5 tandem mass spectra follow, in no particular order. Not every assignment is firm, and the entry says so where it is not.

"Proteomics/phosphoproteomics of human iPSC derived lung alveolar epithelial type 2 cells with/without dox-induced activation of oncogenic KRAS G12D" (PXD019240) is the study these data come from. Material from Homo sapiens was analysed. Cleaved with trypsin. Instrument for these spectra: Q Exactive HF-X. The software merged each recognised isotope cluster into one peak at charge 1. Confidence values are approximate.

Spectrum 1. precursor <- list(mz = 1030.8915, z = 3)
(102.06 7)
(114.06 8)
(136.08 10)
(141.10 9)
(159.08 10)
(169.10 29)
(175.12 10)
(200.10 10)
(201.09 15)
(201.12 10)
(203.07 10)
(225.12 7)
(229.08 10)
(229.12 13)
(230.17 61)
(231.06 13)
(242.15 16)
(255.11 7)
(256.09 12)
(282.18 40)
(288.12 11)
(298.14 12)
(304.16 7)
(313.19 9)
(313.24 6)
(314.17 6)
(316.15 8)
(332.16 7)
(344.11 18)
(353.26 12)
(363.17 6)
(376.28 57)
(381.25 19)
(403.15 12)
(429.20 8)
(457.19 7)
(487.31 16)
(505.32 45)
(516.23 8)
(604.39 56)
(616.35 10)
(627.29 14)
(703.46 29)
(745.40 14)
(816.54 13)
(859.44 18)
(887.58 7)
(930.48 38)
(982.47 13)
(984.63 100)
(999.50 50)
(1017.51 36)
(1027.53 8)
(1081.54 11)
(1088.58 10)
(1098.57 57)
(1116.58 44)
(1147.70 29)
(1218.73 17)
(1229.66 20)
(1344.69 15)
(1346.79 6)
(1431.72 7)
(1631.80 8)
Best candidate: K(+229.16)EEENASVIDSAELQAYPALVVEK(+229.16)
Confidence in the match: 99%
Chemical formula: C131[13C]8H226N30[15N]2O46
Backbone bonds with an ion: 21 of 23
Fragment annotation:
(102.06 7) "immonium E"
(114.06 8) "n/a"
(136.08 10) "immonium Y"
(141.10 9) "PA-28 internal"
(159.08 10) "AS internal"
(169.10 29) "PA internal"
(175.12 10) "n/a"
(200.10 10) "QA internal"
(201.09 15) "AE internal"
(201.12 10) "ID-28 internal"
(203.07 10) "DS internal"
(225.12 7) "n/a"
(229.08 10) "n/a"
(229.12 13) "ID internal"
(230.17 61) "cleaved tag"
(231.06 13) "n/a"
(242.15 16) "LQ internal"
(255.11 7) "n/a"
(256.09 12) "n/a"
(282.18 40) "PAL internal"
(288.12 11) "SAE internal"
(298.14 12) "IDS-18 internal"
(304.16 7) "n/a"
(313.19 9) "LQA internal"
(313.24 6) "n/a"
(314.17 6) "AEL internal"
(316.15 8) "IDS internal"
(332.16 7) "AYP internal"
(344.11 18) "n/a"
(353.26 12) "n/a"
(363.17 6) "QAY internal"
(376.28 57) "y1"
(381.25 19) "PALV internal"
(403.15 12) "DSAE internal"
(429.20 8) "n/a"
(457.19 7) "n/a"
(487.31 16) "b2"
(505.32 45) "y2"
(516.23 8) "n/a"
(604.39 56) "y3"
(616.35 10) "b3"
(627.29 14) "n/a"
(703.46 29) "y4"
(745.40 14) "b4"
(816.54 13) "y5"
(859.44 18) "b5"
(887.58 7) "y6"
(930.48 38) "b6"
(982.47 13) "n/a"
(984.63 100) "y7"
(999.50 50) "b7-18"
(1017.51 36) "b7"
(1027.53 8) "n/a"
(1081.54 11) "n/a"
(1088.58 10) "a8"
(1098.57 57) "b8-18"
(1116.58 44) "b8"
(1147.70 29) "y8"
(1218.73 17) "y9"
(1229.66 20) "b9"
(1344.69 15) "b10"
(1346.79 6) "y10"
(1431.72 7) "b11"
(1631.80 8) "b13"

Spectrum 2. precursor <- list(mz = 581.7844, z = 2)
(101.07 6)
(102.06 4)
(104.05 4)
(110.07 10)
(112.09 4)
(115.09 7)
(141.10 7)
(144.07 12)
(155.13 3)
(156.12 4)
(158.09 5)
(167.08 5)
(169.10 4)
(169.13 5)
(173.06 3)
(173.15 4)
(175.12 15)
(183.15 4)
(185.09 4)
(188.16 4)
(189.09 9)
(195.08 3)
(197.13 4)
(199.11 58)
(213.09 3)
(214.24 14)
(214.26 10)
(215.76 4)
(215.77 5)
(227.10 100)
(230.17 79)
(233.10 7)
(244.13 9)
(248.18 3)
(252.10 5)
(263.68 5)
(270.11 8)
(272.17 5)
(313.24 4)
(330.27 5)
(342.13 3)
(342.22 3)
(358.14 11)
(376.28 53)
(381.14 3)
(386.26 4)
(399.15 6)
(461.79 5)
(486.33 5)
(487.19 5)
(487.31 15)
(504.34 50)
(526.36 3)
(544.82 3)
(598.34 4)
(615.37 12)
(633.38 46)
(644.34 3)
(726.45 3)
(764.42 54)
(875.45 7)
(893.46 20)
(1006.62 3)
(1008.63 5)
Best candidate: GDPEMEQK(+229.16)
Confidence in the match: 99%
Chemical formula: C45[13C]4H80N11[15N]O18S
Backbone bonds with an ion: 6 of 7
Fragment annotation:
(101.07 6) "immonium Q"
(102.06 4) "immonium E"
(104.05 4) "immonium M"
(110.07 10) "n/a"
(112.09 4) "n/a"
(115.09 7) "n/a"
(141.10 7) "n/a"
(144.07 12) "n/a"
(155.13 3) "n/a"
(156.12 4) "n/a"
(158.09 5) "n/a"
(167.08 5) "n/a"
(169.10 4) "n/a"
(169.13 5) "n/a"
(173.06 3) "b2"
(173.15 4) "n/a"
(175.12 15) "n/a"
(183.15 4) "n/a"
(185.09 4) "n/a"
(188.16 4) "n/a"
(189.09 9) "n/a"
(195.08 3) "n/a"
(197.13 4) "n/a"
(199.11 58) "n/a"
(213.09 3) "n/a"
(214.24 14) "n/a"
(214.26 10) "n/a"
(215.76 4) "n/a"
(215.77 5) "n/a"
(227.10 100) "n/a"
(230.17 79) "cleaved tag"
(233.10 7) "n/a"
(244.13 9) "n/a"
(248.18 3) "n/a"
(252.10 5) "b3-18"
(263.68 5) "n/a"
(270.11 8) "b3"
(272.17 5) "n/a"
(313.24 4) "n/a"
(330.27 5) "n/a"
(342.13 3) "DPE internal"
(342.22 3) "n/a"
(358.14 11) "PEM internal"
(376.28 53) "y1"
(381.14 3) "b4-18"
(386.26 4) "n/a"
(399.15 6) "b4"
(461.79 5) "n/a"
(486.33 5) "y2-18"
(487.19 5) "PEME internal"
(487.31 15) "y2-17"
(504.34 50) "y2"
(526.36 3) "n/a"
(544.82 3) "n/a"
(598.34 4) "n/a"
(615.37 12) "y3-18"
(633.38 46) "y3"
(644.34 3) "n/a"
(726.45 3) "n/a"
(764.42 54) "y4"
(875.45 7) "y5-18"
(893.46 20) "y5"
(1006.62 3) "n/a"
(1008.63 5) "n/a"

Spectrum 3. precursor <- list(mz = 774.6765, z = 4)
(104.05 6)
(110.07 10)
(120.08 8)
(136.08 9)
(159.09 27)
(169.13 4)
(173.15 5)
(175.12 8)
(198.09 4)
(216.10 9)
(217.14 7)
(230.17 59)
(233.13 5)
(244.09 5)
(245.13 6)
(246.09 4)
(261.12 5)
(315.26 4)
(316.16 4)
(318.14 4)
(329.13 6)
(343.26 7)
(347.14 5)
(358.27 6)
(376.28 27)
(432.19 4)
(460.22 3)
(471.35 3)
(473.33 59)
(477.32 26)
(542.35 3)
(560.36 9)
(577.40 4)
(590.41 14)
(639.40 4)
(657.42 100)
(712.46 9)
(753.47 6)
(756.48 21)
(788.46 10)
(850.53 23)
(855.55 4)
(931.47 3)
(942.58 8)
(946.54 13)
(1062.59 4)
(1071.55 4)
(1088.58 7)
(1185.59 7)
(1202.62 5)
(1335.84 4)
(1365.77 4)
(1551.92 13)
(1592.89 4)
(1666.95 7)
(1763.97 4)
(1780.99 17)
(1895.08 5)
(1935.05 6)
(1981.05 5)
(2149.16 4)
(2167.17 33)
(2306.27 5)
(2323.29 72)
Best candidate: (+229.16)-KLGEMWNNLNDSEK(+229.16)QPYITK(+229.16)
Confidence in the match: 90%
Could also be: K(+229.16)LGEMWNNLNDSEK(+229.16)QPYITK(+229.16) [5%]
Chemical formula: C130[13C]12H226N31[15N]3O40S
Backbone bonds with an ion: 15 of 19
Fragment annotation under the best match:
(104.05 6) "immonium M"
(110.07 10) "n/a"
(120.08 8) "n/a"
(136.08 9) "immonium Y"
(159.09 27) "immonium W"
(169.13 4) "n/a"
(173.15 5) "n/a"
(175.12 8) "n/a"
(198.09 4) "n/a"
(216.10 9) "n/a"
(217.14 7) "n/a"
(230.17 59) "cleaved tag"
(233.13 5) "PY-28 internal"
(244.09 5) "n/a"
(245.13 6) "n/a"
(246.09 4) "n/a"
(261.12 5) "PY internal"
(315.26 4) "n/a"
(316.16 4) "n/a"
(318.14 4) "n/a"
(329.13 6) "n/a"
(343.26 7) "n/a"
(347.14 5) "n/a"
(358.27 6) "b1"
(376.28 27) "y1"
(432.19 4) "n/a"
(460.22 3) "n/a"
(471.35 3) "b2"
(473.33 59) "n/a"
(477.32 26) "y2"
(542.35 3) "n/a"
(560.36 9) "n/a"
(577.40 4) "n/a"
(590.41 14) "y3"
(639.40 4) "b4-18"
(657.42 100) "b4"
(712.46 9) "n/a"
(753.47 6) "y4"
(756.48 21) "n/a"
(788.46 10) "b5"
(850.53 23) "y5"
(855.55 4) "n/a"
(931.47 3) "n/a"
(942.58 8) "n/a"
(946.54 13) "n/a"
(1062.59 4) "n/a"
(1071.55 4) "b7-17"
(1088.58 7) "b7"
(1185.59 7) "b8-17"
(1202.62 5) "b8"
(1335.84 4) "y7"
(1365.77 4) "n/a"
(1551.92 13) "y9"
(1592.89 4) "n/a"
(1666.95 7) "y10"
(1763.97 4) "y11-17"
(1780.99 17) "y11"
(1895.08 5) "n/a"
(1935.05 6) "n/a"
(1981.05 5) "n/a"
(2149.16 4) "n/a"
(2167.17 33) "n/a"
(2306.27 5) "n/a"
(2323.29 72) "n/a"

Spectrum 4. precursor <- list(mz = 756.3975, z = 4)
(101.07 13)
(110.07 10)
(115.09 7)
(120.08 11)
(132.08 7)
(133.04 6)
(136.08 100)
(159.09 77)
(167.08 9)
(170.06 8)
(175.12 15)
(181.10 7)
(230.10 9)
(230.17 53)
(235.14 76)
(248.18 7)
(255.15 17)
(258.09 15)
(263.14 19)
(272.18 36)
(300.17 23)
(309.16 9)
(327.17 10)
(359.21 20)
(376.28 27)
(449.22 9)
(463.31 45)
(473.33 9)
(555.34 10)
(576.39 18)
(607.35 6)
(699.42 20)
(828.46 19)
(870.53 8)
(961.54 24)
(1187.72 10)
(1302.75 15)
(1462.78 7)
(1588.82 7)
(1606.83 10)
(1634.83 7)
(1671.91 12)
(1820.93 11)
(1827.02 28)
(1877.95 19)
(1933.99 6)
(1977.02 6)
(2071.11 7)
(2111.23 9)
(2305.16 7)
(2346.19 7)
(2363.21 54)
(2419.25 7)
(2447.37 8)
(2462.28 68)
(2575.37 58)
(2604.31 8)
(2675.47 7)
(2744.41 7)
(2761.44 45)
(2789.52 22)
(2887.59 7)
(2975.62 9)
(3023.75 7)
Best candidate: YVWLVYEQDRPLK(+229.16)C(+57.02)DEPILSNR
Confidence in the match: 85%
Chemical formula: C134[13C]4H213N34[15N]O39S
Backbone bonds with an ion: 6 of 21
Fragment annotation:
(101.07 13) "immonium Q"
(110.07 10) "n/a"
(115.09 7) "n/a"
(120.08 11) "n/a"
(132.08 7) "n/a"
(133.04 6) "immonium C(cam)"
(136.08 100) "immonium Y"
(159.09 77) "immonium W"
(167.08 9) "n/a"
(170.06 8) "n/a"
(175.12 15) "y1"
(181.10 7) "n/a"
(230.10 9) "n/a"
(230.17 53) "cleaved tag"
(235.14 76) "a2"
(248.18 7) "n/a"
(255.15 17) "n/a"
(258.09 15) "n/a"
(263.14 19) "b2"
(272.18 36) "n/a"
(300.17 23) "n/a"
(309.16 9) "n/a"
(327.17 10) "n/a"
(359.21 20) "n/a"
(376.28 27) "n/a"
(449.22 9) "b3"
(463.31 45) "n/a"
(473.33 9) "n/a"
(555.34 10) "n/a"
(576.39 18) "n/a"
(607.35 6) "n/a"
(699.42 20) "y6"
(828.46 19) "y7"
(870.53 8) "n/a"
(961.54 24) "n/a"
(1187.72 10) "n/a"
(1302.75 15) "n/a"
(1462.78 7) "n/a"
(1588.82 7) "n/a"
(1606.83 10) "n/a"
(1634.83 7) "n/a"
(1671.91 12) "n/a"
(1820.93 11) "n/a"
(1827.02 28) "y13"
(1877.95 19) "n/a"
(1933.99 6) "n/a"
(1977.02 6) "n/a"
(2071.11 7) "n/a"
(2111.23 9) "n/a"
(2305.16 7) "n/a"
(2346.19 7) "n/a"
(2363.21 54) "n/a"
(2419.25 7) "n/a"
(2447.37 8) "n/a"
(2462.28 68) "n/a"
(2575.37 58) "n/a"
(2604.31 8) "n/a"
(2675.47 7) "n/a"
(2744.41 7) "n/a"
(2761.44 45) "n/a"
(2789.52 22) "n/a"
(2887.59 7) "n/a"
(2975.62 9) "n/a"
(3023.75 7) "n/a"

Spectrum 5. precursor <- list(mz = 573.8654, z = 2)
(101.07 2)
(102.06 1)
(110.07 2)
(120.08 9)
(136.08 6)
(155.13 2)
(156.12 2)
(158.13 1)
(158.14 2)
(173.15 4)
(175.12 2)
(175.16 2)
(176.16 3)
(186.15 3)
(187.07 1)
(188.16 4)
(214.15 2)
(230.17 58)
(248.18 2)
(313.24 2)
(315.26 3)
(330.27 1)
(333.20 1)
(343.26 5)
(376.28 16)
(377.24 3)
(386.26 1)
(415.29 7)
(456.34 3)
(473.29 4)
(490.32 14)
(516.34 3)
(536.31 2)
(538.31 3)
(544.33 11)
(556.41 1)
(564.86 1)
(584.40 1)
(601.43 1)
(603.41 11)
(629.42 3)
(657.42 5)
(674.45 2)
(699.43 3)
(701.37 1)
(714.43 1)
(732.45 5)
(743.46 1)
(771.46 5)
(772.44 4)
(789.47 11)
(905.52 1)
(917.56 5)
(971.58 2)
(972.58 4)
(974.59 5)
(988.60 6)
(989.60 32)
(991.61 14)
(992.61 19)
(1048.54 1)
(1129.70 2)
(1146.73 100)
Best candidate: (+229.16)-TVNLGGK(+229.16)
Confidence in the match: 50%
Fragment annotation:
(101.07 2) "n/a"
(102.06 1) "n/a"
(110.07 2) "n/a"
(120.08 9) "n/a"
(136.08 6) "n/a"
(155.13 2) "n/a"
(156.12 2) "n/a"
(158.13 1) "n/a"
(158.14 2) "n/a"
(173.15 4) "n/a"
(175.12 2) "n/a"
(175.16 2) "n/a"
(176.16 3) "n/a"
(186.15 3) "n/a"
(187.07 1) "n/a"
(188.16 4) "n/a"
(214.15 2) "n/a"
(230.17 58) "cleaved tag"
(248.18 2) "n/a"
(313.24 2) "n/a"
(315.26 3) "n/a"
(330.27 1) "n/a"
(333.20 1) "n/a"
(343.26 5) "n/a"
(376.28 16) "y1"
(377.24 3) "n/a"
(386.26 1) "n/a"
(415.29 7) "y2-18"
(456.34 3) "n/a"
(473.29 4) "y3-17"
(490.32 14) "y3"
(516.34 3) "a3"
(536.31 2) "n/a"
(538.31 3) "n/a"
(544.33 11) "b3"
(556.41 1) "n/a"
(564.86 1) "parent-18(2+)"
(584.40 1) "n/a"
(601.43 1) "n/a"
(603.41 11) "y4"
(629.42 3) "a4"
(657.42 5) "b4"
(674.45 2) "n/a"
(699.43 3) "n/a"
(701.37 1) "n/a"
(714.43 1) "b5"
(732.45 5) "n/a"
(743.46 1) "a6"
(771.46 5) "b6"
(772.44 4) "n/a"
(789.47 11) "n/a"
(905.52 1) "n/a"
(917.56 5) "n/a"
(971.58 2) "n/a"
(972.58 4) "n/a"
(974.59 5) "n/a"
(988.60 6) "n/a"
(989.60 32) "n/a"
(991.61 14) "n/a"
(992.61 19) "n/a"
(1048.54 1) "n/a"
(1129.70 2) "n/a"
(1146.73 100) "parent"